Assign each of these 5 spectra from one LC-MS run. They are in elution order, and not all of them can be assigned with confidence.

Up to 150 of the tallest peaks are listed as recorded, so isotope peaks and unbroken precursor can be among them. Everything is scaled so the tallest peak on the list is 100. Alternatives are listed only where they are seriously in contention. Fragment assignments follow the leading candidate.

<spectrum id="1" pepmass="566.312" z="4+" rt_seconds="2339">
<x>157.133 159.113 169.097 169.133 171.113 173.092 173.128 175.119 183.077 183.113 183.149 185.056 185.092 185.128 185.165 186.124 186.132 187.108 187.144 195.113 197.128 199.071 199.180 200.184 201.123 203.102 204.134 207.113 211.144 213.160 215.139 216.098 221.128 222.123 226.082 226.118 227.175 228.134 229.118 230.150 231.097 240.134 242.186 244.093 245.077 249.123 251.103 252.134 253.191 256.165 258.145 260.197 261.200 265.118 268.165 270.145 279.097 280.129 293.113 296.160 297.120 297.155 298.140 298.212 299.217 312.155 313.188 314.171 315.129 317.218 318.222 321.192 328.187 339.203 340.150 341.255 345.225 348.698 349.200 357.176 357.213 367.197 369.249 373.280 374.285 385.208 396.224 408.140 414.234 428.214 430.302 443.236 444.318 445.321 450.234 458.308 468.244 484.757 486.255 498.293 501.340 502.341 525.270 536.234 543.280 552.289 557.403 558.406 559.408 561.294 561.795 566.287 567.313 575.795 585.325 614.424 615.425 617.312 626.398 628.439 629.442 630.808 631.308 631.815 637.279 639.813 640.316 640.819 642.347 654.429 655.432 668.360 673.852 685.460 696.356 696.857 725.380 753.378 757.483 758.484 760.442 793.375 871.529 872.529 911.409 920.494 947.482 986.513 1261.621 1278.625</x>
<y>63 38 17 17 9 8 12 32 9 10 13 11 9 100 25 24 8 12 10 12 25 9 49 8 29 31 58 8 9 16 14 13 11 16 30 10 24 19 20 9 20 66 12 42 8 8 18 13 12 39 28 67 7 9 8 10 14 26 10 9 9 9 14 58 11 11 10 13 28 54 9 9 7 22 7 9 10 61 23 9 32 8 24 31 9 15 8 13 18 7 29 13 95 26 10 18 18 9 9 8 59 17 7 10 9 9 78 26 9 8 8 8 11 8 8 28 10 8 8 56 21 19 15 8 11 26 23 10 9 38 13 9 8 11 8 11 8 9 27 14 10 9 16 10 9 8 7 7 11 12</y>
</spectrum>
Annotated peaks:
  444.318 y4
  557.403 y5
  260.197 y2
  240.134 b2-H2O
  298.212 int IAL
  628.439 y6
  256.165 int AIA
  357.213 b3
  373.280 y3
  258.145 b2
  315.129 int NEA
  757.483 y7
  639.813 b10²⁺
  445.321 y4 13C
  558.406 y5 13C
  369.249 int AIAL
  640.316 b10²⁺ 13C
  339.203 b3-H2O
  629.442 y6 13C
  630.808 b10-H2O²⁺
  468.244 b4-H2O
  871.529 y8
  385.208 int EAIA
  631.308 b10-H2O²⁺ 13C
  758.484 y7 13C
  408.140 int DYE
  314.171 int EAI
  1278.625 b10
  242.186 y2-H2O
  299.217 int IAL 13C
  696.857 b11²⁺ 13C
  187.144 y3²⁺
  872.529 y8 13C
  640.819 b10²⁺ 13C2
  486.255 b4
  296.160 int EAI-H2O
  297.120 int NEA-H2O
  559.408 y5 13C2
  753.378 b12²⁺
  357.176 int EIN
  374.285 y3 13C
  484.757 b8-H2O²⁺
  230.150 a2
  585.325 b5
  696.356 b11²⁺
  631.815 b10-H2O²⁺ 13C2
  261.200 y2 13C
  428.214 int INEA
  986.513 b8
  328.187 int VEV
First choice: EKVEVTK(cam)DYEINEAIALLK
Assignment confidence: tentative
Other possibilities: EKVEVTKDYE(cam)INEAIALLK (speculative); EKVEVTKD(cam)YEINEAIALLK (speculative)

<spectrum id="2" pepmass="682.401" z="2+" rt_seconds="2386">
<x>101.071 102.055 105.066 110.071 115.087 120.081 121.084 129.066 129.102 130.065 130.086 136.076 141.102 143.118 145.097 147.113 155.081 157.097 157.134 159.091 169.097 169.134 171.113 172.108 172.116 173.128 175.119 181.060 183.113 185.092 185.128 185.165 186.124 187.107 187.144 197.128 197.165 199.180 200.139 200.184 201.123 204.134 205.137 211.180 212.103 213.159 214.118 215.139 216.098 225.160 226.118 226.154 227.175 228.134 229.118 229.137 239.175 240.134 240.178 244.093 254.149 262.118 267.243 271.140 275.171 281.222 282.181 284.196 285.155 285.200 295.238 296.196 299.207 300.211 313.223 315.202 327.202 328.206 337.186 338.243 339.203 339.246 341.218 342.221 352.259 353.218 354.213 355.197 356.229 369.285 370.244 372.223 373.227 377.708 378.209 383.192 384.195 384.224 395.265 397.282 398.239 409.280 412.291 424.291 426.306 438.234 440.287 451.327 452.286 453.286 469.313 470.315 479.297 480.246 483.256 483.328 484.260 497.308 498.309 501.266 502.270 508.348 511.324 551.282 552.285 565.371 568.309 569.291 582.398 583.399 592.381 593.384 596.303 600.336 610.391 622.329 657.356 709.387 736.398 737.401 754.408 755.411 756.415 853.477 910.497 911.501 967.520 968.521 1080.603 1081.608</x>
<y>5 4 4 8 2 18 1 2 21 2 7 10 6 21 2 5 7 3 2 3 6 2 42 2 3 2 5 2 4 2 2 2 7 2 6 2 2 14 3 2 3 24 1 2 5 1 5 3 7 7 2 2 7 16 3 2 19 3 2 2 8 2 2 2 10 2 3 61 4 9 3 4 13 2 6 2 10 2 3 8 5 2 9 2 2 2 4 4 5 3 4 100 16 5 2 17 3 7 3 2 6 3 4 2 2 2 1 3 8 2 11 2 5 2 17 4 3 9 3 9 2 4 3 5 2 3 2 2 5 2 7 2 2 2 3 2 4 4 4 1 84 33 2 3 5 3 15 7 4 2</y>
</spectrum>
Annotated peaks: no assignments
First choice: no confident match

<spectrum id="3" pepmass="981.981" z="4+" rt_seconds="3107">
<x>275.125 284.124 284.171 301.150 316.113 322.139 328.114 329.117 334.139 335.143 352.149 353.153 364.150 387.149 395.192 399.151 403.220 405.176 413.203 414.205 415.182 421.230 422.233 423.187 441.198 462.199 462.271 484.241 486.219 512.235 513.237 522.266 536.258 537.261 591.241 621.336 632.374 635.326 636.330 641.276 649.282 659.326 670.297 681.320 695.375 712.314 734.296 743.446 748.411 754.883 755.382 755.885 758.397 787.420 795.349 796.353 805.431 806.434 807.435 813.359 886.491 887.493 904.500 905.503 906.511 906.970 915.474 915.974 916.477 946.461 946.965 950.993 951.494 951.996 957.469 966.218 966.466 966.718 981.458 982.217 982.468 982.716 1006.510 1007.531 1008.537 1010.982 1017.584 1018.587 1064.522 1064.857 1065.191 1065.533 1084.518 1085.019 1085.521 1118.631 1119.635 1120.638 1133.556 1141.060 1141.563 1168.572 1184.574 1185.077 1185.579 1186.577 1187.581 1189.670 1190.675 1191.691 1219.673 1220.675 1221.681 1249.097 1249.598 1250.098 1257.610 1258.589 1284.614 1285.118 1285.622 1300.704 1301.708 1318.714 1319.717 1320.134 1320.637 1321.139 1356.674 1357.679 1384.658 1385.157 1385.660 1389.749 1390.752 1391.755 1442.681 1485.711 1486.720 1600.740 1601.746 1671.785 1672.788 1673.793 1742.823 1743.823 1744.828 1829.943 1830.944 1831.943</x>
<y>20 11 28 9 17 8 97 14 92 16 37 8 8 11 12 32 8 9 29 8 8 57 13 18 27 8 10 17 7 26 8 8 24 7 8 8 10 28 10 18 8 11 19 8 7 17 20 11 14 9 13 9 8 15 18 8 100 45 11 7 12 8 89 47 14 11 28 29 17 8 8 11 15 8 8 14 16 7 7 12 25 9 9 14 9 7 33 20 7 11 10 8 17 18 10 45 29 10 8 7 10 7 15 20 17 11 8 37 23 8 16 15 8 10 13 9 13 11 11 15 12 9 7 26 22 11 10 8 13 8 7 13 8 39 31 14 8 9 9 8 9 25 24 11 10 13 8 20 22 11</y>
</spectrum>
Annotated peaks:
  805.431 y7
  328.114 int PDD
  334.139 b3-H2O
  904.500 y8
  421.230 y3
  905.503 y8 13C
  806.434 y7 13C
  1118.631 y10
  1389.749 y13
  1189.670 y11
  352.149 b3
  1017.584 y9
  399.151 int APDD
  1390.752 y13 13C
  1119.635 y10 13C
  915.974 y17²⁺ 13C
  635.326 y5
  284.171 y2
  915.474 y17²⁺
  441.198 int PDDI
  1318.714 y12
  512.235 int PDDIA
  536.258 y4
  1190.675 y11 13C
  1319.717 y12 13C
  1830.944 y17 13C
  275.125 int HH
  1018.587 y9 13C
  1829.943 y17
  641.276 int PDDIAE
  423.187 b4
  316.113 int GEE
  916.477 y17²⁺ 13C2
  335.143 b3-H2O 13C
  787.420 y7-H2O
  951.494 y18²⁺ 13C
  329.117 int PDD 13C
  1391.755 y13 13C2
  748.411 y6
  906.511 y8 13C2
  422.233 y3 13C
  395.192 a4
  886.491 y8-H2O
  1831.943 y17 13C2
  284.124 int APD
  950.993 y18²⁺
  387.149 int AGEE
  807.435 y7 13C2
  1742.823 b33-H2O²⁺
  636.330 y5 13C
  1120.638 y10 13C2
  1300.704 y12-H2O
  301.150 int TQA
  1006.510 y19-NH3²⁺
  405.176 b4-H2O
  591.241 b6-H2O
  513.237 int PDDIA 13C
  462.199 b5-H2O
  415.182 int GEEV
  403.220 y7²⁺
  951.996 y18²⁺ 13C2
  353.153 b3 13C
  887.493 y8-H2O 13C
  322.139 int SYA
  1301.708 y12-H2O 13C
  537.261 y4 13C
  695.375 y13²⁺
First choice: TSYAGEEVYIVDHSELTQAPDDIAEATIVGIVDHHK selected as M+2
Assignment confidence: good
Modified residues: none; Share of listed intensity explained: 62%; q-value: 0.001; Order taken from the database: T1-Y3, G5-Q18, P20-I23, H35-K36

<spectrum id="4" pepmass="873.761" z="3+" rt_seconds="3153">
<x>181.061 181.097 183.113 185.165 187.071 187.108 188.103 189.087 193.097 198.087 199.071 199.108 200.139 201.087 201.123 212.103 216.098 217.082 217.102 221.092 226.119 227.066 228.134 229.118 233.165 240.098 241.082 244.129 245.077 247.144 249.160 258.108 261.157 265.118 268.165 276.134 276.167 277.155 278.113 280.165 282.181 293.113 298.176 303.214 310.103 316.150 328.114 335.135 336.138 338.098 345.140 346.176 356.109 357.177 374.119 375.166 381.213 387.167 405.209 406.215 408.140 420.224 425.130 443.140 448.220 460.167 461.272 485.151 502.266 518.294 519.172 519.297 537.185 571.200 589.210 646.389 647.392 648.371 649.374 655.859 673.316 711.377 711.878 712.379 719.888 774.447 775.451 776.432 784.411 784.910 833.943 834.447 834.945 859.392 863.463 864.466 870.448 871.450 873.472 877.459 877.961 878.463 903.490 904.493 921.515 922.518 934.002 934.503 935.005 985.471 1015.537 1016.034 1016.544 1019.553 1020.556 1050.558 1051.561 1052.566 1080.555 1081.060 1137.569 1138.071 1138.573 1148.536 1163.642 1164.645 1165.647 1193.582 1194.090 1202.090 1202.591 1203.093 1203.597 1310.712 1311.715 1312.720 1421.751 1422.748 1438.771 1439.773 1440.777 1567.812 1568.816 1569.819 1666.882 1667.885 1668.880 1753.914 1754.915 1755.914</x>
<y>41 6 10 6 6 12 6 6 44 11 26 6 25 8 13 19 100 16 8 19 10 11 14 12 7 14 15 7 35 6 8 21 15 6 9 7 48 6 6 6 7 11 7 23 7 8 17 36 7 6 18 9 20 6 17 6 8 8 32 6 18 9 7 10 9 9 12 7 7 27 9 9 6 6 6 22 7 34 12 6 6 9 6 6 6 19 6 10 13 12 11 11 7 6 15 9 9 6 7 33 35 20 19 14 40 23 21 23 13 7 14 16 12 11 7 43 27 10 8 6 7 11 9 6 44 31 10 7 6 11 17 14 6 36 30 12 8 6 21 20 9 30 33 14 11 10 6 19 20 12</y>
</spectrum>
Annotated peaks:
  216.098 b2
  276.167 y2
  1163.642 y9
  1050.558 y8
  921.515 y7
  1310.712 y10
  877.961 y14²⁺ 13C
  245.077 int ED
  1568.816 y12 13C
  877.459 y14²⁺
  405.209 y3
  1164.645 y9 13C
  1567.812 y12
  1311.715 y10 13C
  1051.561 y8 13C
  518.294 y4
  199.071 b2-NH3
  922.518 y7 13C
  934.503 y15²⁺ 13C
  646.389 y5
  258.108 int QE
  1438.771 y11
  934.002 y15²⁺
  878.463 y14²⁺ 13C2
  356.109 int EDE-H2O
  1754.915 y14 13C
  1439.773 y11 13C
  1753.914 y14
  774.447 y6
  408.140 int DEY
  345.140 b3
  1202.591 y19²⁺ 13C
  374.119 int EDE
  328.114 b3-NH3
  217.082 int ED-CO
  1016.034 y16²⁺ 13C
  240.098 int QE-H2O
  1569.819 y12 13C2
  1015.537 y16²⁺
  1203.093 y19²⁺ 13C2
  201.123 int LS
  784.411 y12²⁺
  935.005 y15²⁺ 13C2
  1312.720 y10 13C2
  1755.914 y14 13C2
  229.118 int VE
  1016.544 y16²⁺ 13C2
  187.108 int SV
  784.910 y12²⁺ 13C
  227.066 int ED-H2O
  198.087 b2-H2O
  834.447 y13²⁺ 13C
  1138.071 y18²⁺ 13C
  1202.090 y19²⁺
  833.943 y13²⁺
  293.113 int EY
  1666.882 y13
  443.140 b4-NH3
  1165.647 y9 13C2
  1667.885 y13 13C
  1052.566 y8 13C2
  183.113 int LS-H2O
  460.167 b4
  1138.573 y18²⁺ 13C2
  1440.777 y11 13C2
  711.377 y11-NH3²⁺
  519.297 y4 13C
  1421.751 y11-NH3
  249.160 int YL-CO
  217.102 b2 13C
  316.150 int SVE
  276.134 int QF
  1137.569 y18²⁺
  834.945 y13²⁺ 13C2
  647.392 y5 13C
  1193.582 y19-NH3²⁺
  711.878 y11-NH3²⁺ 13C
  712.379 y11-NH3²⁺ 13C2
  655.859 y10²⁺
  1203.597 y19²⁺ 13C3
  571.200 b5-H2O
  1422.748 y11-NH3 13C
  265.118 int EY-CO
  719.888 y11²⁺
  357.177 int VEQ
  188.103 a2
  775.451 y6 13C
  589.210 b5
  277.155 int YL
  1194.090 y19-NH3²⁺ 13C
  537.185 int EDEY
  1668.880 y13 13C2
  406.215 y3 13C
First choice: SQEDEYLSVEQFLEFQKIETR selected as M+1
Assignment confidence: firm
Modified residues: none; Share of listed intensity explained: 70%; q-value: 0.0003; Order taken from the database: S1-Q2, T20-R21

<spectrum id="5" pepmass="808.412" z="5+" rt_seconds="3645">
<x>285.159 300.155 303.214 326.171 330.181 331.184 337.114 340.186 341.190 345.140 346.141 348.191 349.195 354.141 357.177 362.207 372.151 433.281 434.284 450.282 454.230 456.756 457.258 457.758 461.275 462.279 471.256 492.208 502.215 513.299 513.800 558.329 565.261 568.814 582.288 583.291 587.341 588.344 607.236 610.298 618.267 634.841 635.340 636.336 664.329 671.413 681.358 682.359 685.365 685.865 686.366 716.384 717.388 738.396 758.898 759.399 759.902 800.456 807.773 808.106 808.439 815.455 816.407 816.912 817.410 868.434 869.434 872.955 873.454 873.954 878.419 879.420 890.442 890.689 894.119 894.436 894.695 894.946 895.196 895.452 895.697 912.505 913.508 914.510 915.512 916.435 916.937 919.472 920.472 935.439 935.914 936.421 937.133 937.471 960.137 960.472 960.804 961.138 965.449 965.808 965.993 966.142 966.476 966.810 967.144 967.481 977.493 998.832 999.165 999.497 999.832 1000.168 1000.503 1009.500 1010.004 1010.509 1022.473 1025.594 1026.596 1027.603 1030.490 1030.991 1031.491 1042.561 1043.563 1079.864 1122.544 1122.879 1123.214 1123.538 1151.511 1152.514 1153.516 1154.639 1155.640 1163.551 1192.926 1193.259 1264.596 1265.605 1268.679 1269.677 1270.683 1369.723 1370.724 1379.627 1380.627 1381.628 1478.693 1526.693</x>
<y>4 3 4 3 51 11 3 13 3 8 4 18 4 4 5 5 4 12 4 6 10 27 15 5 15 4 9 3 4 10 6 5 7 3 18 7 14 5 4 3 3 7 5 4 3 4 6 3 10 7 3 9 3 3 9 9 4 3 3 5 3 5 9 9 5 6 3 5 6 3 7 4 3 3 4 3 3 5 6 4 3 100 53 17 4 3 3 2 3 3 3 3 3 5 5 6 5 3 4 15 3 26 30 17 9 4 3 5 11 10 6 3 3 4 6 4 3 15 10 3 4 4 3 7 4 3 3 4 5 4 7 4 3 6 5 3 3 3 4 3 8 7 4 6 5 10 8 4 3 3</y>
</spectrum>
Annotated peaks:
  912.505 y7
  913.508 y7 13C
  330.181 b3-H2O
  966.476 y24³⁺ 13C2
  456.756 y7²⁺
  966.142 y24³⁺ 13C
  348.191 b3
  582.288 int PIENQ
  914.510 y7 13C2
  966.810 y24³⁺ 13C3
  965.808 y24³⁺
  461.275 b4
  1025.594 y8
  457.258 y7²⁺ 13C
  587.341 y4
  340.186 int PIE
  433.281 a4
  331.184 b3-H2O 13C
  999.165 y25³⁺ 13C
  1026.596 y8 13C
  454.230 int PIEN
  513.299 y8²⁺
  999.497 y25³⁺ 13C2
  685.365 y11²⁺
  816.407 y13²⁺
  816.912 y13²⁺ 13C
  716.384 y5
  758.898 y12²⁺
  759.399 y12²⁺ 13C
  1268.679 y10
  345.140 int TNE
  685.865 y11²⁺ 13C
  634.841 y10²⁺
  1269.677 y10 13C
  583.291 int PIENQ 13C
  1042.561 b9
  513.800 y8²⁺ 13C
  1154.639 y9
  450.282 y3
  1010.004 y17²⁺ 13C
  681.358 int PIENQV
  999.832 y25³⁺ 13C3
  1369.723 y11
  873.454 y14²⁺ 13C
  457.758 y7²⁺ 13C2
  635.340 y10²⁺ 13C
  558.329 b5
  998.832 y25³⁺
  1370.724 y11 13C
  588.344 y4 13C
  817.410 y13²⁺ 13C2
  872.955 y14²⁺
  362.207 int TFL
  357.177 int IEN
  815.455 y6
  1155.640 y9 13C
  1123.214 y28³⁺ 13C2
  462.279 b4 13C
  1009.500 y17²⁺
  1043.563 b9 13C
  759.902 y12²⁺ 13C2
  915.512 y7 13C3
  303.214 y2
  1010.509 y17²⁺ 13C2
  1122.879 y28³⁺ 13C
  349.195 b3 13C
  372.151 int ENQ
  1270.683 y10 13C2
  434.284 a4 13C
  671.413 b6
  354.141 int ENQ-H2O
  346.141 int TNE 13C
  717.388 y5 13C
  326.171 int PVE
  800.456 b7
  1122.544 y28³⁺
  1027.603 y8 13C2
  686.366 y11²⁺ 13C2
  492.208 int FTNE
  341.190 int PIE 13C
  738.396 int PVEHFK
  965.993 y16²⁺
  873.954 y14²⁺ 13C2
  568.814 y9-H2O²⁺
  610.298 int PVEHF
  300.155 int GEL
  682.359 int PIENQV 13C
First choice: VTFLPIENQVSEMNRFLSGELDFTNELPVEHFKR selected as M+2
Assignment confidence: good
Other possibilities: VTFLPIENQVSEMN(deam)RFLSGELDFTNELPVEHFKR selected as M+1 (speculative)
Modified residues: none; Share of listed intensity explained: 77%; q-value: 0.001; Order taken from the database: V1-F3, N8-Q9, S11-L17, G19-E20, K33-R34

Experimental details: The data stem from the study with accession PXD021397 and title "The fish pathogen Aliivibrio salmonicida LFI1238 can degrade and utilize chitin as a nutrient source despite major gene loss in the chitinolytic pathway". Source species: Aliivibrio salmonicida LFI1238. The study tests whether the fish pathogen Aliivibrio salmonicida LFI1238 can degrade and use chitin despite gene decay in its chitinolytic pathway. Proteomics was done on cultures grown on beta-chitin as the sole carbon source, split into supernatant, cell pellet and substrate-bound fractions, to detect the chitinase and lytic polysaccharide monooxygenases. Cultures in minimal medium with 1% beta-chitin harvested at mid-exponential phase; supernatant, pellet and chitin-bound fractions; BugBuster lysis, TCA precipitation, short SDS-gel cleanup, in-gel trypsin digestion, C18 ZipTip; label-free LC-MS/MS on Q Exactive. Sample conditions: strain: LFI1238; medium: minimal medium with 1% beta-chitin as sole carbon source; time: mid-exponential phase. The peptides come from proteins digested with trypsin. How were the spectra acquired? On Q Exactive, using HCD.